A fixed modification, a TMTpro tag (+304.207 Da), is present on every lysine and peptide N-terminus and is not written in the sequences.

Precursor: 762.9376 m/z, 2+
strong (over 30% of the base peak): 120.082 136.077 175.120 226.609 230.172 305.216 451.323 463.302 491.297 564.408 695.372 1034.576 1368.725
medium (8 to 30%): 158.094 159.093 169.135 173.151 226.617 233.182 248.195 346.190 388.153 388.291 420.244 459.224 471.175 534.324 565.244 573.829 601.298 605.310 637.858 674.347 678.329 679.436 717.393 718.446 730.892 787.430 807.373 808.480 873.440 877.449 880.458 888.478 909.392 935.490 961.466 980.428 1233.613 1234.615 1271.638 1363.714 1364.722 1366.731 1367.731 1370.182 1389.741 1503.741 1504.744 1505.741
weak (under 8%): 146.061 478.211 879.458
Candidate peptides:
- WPEEDLK - 99%
Chemical formula: C58[13C]14H111N11[15N]4O20
Precursor error: +8.2 ppm
Share of listed intensity explained: 36%
Protein match: Mevalonate kinase (Mvk, Q9R008)
Location: 177-183
Organism: Mus musculus
Order taken from the database: P2-E3
Ion assignments:
immonium W	159.093
tag ion	305.216
y1	451.323
a1	463.302
PEED internal	471.175
b1	491.297
y2	564.408
y3	679.436
b3	717.393
y4	808.480
b5	961.466
y6	1034.576

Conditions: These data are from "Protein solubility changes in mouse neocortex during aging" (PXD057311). Sampled organism(s): Mus musculus. Sample details: run type: fraction series; material: neocortex; fraction: basic pH fraction 64. The proteins were cleaved with trypsin. Recorded with HCD fragmentation (instrument: Orbitrap Exploris 480).